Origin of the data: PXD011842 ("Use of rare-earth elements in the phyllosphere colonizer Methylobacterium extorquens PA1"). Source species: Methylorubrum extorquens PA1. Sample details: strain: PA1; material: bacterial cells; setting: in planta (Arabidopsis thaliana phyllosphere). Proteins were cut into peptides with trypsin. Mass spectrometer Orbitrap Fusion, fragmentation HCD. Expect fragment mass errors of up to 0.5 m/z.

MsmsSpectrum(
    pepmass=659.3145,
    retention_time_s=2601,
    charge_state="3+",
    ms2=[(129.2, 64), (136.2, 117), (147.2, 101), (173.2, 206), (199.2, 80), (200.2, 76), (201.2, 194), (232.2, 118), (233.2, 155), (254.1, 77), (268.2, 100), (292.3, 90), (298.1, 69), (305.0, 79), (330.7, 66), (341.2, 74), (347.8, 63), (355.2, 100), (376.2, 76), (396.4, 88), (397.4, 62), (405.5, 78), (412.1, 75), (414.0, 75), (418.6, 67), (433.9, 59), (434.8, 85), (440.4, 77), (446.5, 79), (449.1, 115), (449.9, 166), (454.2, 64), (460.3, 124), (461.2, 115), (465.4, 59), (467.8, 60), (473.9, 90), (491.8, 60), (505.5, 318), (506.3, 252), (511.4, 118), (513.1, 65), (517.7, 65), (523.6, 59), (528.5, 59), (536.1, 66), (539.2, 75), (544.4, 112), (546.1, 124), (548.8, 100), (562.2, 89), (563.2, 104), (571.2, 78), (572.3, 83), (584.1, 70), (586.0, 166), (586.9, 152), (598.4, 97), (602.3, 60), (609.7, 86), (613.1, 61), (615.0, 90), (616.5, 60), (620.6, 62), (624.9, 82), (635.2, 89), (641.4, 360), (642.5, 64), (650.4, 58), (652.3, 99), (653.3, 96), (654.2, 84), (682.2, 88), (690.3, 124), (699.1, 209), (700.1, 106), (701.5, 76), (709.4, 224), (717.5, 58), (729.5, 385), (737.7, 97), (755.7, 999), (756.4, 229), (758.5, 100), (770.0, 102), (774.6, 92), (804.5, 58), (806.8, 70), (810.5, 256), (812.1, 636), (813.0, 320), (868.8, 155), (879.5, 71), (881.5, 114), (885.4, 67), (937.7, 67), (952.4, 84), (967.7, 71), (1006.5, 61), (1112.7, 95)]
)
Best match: VTATGTYQDSAATGEFAGTK (confident, 99%)
Formula: C84H130N22O33 | Calculated mass: 1974.9171 Da | Intensity explained: 18% | Cleavages seen: 10 of 19 | Source protein: DUF3224 domain-containing protein (BK022_11170, A0A1S1P5R9) | Location: 117-136 | Species: Methylorubrum extorquens | Order not shown by the fragments: V1-T2, A3-Y7, Q8-D9, E15-F16, A17-T19
Fragment ions:
mz,ion
129.2,y1-H2O
136.2,imm. Y
147.2,y1
173.2,a2
201.2,b2
355.2,b4-H2O or y7++
376.2,y4
641.4,y13++
652.3,y6
709.4,y7
804.5,b8-H2O
810.5,y8
881.5,y9
937.7,b9
952.4,y10
1006.5,b10-H2O